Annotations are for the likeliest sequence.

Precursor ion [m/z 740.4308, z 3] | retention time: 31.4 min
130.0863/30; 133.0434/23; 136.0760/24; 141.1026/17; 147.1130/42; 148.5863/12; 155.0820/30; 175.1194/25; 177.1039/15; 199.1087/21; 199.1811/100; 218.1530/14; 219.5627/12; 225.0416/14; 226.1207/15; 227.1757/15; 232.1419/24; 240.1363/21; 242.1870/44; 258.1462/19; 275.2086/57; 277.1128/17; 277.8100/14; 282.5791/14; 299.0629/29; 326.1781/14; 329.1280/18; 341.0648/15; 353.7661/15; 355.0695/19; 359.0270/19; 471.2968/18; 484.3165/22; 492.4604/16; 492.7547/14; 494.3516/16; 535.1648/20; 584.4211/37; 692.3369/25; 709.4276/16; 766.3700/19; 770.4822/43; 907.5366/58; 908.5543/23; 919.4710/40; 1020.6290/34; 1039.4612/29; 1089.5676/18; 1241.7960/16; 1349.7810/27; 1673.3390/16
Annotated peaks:
m/z 199.1811: a2
m/z 907.5366: y8
m/z 275.2086: y2
m/z 770.4822: y7
m/z 147.1130: y1
m/z 584.4211: y5
m/z 1020.6290: y9
m/z 130.0863: y1-NH3
m/z 1349.7810: y12
m/z 484.3165: b4
m/z 227.1757: b2
Sequences that fit:
* LIKEGETVTEVIHGEPVIKK (probable, 90%)
Modifications: none
Molecular formula: C100H171N25O31
Calculated mass: 2218.2573 Da
Share of listed intensity explained: 37%
Cleavages seen: 9 of 19
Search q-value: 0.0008
Observed mass: 2218.271 Da
Order not fixed by the main ion series: K3-E4, G5-V8, T9-V11, G14-E15, P16-I18

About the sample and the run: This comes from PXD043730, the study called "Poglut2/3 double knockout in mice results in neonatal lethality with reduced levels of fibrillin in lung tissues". The sample analysed here came from Mus musculus. Protein cleavage by trypsin. The peptide ions were fragmented by HCD; the mass spectrometer was Q Exactive.